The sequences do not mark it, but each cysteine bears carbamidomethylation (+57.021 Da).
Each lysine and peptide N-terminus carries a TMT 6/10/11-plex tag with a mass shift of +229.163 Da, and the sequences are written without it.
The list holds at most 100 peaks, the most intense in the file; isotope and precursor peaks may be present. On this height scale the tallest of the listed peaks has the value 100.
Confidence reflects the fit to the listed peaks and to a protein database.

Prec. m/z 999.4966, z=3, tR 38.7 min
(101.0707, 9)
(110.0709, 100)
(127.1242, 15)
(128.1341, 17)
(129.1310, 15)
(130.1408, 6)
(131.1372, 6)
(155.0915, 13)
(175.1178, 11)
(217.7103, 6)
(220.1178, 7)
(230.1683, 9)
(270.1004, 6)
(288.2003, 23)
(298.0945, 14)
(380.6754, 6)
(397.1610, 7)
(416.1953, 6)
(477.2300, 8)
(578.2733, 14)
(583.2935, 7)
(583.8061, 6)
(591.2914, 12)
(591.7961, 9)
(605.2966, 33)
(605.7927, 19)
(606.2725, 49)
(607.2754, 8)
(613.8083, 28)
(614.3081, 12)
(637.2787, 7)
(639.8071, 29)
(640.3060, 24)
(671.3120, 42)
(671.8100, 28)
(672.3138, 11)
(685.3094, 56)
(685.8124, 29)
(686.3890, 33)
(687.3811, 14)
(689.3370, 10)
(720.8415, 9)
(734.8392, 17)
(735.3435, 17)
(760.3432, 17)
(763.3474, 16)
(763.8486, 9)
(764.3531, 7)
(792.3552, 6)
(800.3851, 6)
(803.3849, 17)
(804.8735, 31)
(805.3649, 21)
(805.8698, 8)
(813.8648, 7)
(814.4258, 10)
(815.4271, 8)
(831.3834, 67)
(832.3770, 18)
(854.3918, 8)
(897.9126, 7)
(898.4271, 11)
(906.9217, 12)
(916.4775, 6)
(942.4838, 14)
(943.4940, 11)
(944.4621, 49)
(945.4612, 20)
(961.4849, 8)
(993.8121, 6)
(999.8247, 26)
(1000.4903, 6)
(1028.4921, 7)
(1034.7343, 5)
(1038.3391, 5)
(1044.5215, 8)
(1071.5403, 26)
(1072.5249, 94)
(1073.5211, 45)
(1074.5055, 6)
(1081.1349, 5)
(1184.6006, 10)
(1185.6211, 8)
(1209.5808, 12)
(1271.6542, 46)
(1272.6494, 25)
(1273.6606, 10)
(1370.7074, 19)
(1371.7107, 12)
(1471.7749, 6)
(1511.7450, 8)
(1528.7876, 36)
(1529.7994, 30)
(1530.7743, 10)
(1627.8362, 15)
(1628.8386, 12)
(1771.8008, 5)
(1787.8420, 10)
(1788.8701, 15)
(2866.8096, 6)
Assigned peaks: 175.12 y1 +R; 288.20 y2 +L; 686.39 y6; 814.43 y7 +Q; 942.48 y8 +Q; 1071.54 y9 +E; 1184.60 y10 +I; 1271.65 y11 +S; 1370.71 y12 +V; 1471.77 y13 +T; 1528.79 y14 +G; 1627.84 y15 +V; 477.23 b2 +SC; 606.27 b3 +E; 760.34 b5 +PG; 831.38 b6 +A; 944.46 b7 +L; 1072.52 b8 +Q; 1209.58 b9 +H; 605.30 b9++; 685.31 b10++ +C; 734.84 b11++ +V; 763.35 b12++ +G; 813.86 b13++ +T; 906.92 b15++ +VS; 583.81 y10-H2O++; 1511.75 y14-NH3; 804.87 b13-H2O++; 805.36 b13-NH3++; 854.39 b14-H2O++; 897.91 b15-H2O++; 898.43 b15-NH3++; 578.27 a3; 803.38 a6; 1044.52 a8; 993.81 parent-NH3+++; 270.10 int. HC-CO; 298.09 int. HC; 397.16 int. HCV; 101.07 Q immonium; 110.07 H immonium; 230.17 tag ion; 127.12 reporter; 128.13 reporter; 129.13 reporter; 130.14 reporter; 131.14 reporter; 605.79 b9++ 13C; 607.28 b3 13C; 685.81 b10++ 13C; 735.34 b11++ 13C; 763.85 b12++ 13C; 764.35 b12++ 13C2; 805.87 b13-NH3++ 13C; 815.43 y7 13C; 943.49 y8 13C; 945.46 b7 13C; 1073.52 b8 13C; 1272.65 y11 13C; 1273.66 y11 13C2; 1371.71 y12 13C; 1529.80 y14 13C; 1628.84 y15 13C
Candidates, best first:
* SCEPGALQHCVGTVSIEQQPTAELR: very strong
Modifications: only the fixed ones | Elemental formula: C122[13C]4H207N36[15N]O43S2 | Error: -0.5 ppm | Matched intensity: 75% | Bonds covered: 19 of 24

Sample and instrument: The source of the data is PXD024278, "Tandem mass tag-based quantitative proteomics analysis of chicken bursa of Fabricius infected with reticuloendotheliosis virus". The biological source of the sample is Gallus gallus. Sample details: strain: specific-pathogen-free chicken; material: bursa of Fabricius; fraction: 8. Protease: trypsin. For these measurements the instrument was Q Exactive Plus and fragmentation was done by HCD.